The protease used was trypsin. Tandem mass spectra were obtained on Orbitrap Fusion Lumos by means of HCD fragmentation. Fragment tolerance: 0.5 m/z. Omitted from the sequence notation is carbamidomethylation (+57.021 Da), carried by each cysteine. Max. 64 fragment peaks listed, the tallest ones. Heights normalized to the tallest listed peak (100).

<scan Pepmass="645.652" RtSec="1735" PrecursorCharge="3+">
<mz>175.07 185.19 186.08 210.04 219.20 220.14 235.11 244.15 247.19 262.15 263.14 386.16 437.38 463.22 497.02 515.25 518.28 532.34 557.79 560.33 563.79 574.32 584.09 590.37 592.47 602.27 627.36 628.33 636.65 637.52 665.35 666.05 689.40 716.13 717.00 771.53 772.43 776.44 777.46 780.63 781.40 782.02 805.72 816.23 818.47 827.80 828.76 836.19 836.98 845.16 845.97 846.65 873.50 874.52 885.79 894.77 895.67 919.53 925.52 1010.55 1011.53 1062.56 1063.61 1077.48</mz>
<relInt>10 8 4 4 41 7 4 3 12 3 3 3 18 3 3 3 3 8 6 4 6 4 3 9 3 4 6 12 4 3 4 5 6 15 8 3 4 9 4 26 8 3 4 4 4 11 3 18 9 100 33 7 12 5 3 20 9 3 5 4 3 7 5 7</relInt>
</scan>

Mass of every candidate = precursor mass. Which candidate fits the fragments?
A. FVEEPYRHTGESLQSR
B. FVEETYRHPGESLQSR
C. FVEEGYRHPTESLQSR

Choose B, FVEETYRHPGESLQSR. Matched b and y ions by option: 12 for A, 19 for B and 11 for C.

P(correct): 0.99
Peak assignments: 175.07 (y1); 262.15 (y2); 590.37 (y5); 776.44 (y7); 873.50 (y8); 437.38 (y8^2); 1010.55 (y9); 584.09 (y10^2); 665.35 (y11^2); 716.13 (y12^2); 780.63 (y13^2); 845.16 (y14^2); 894.77 (y15^2); 247.19 (b2); 925.52 (b7); 463.22 (b7^2); 1062.56 (b8); 244.15 (y2-H2O); 219.20 (a2); 777.46 (y7 isotope); 874.52 (y8 isotope); 1011.53 (y9 isotope); 1063.61 (b8 isotope)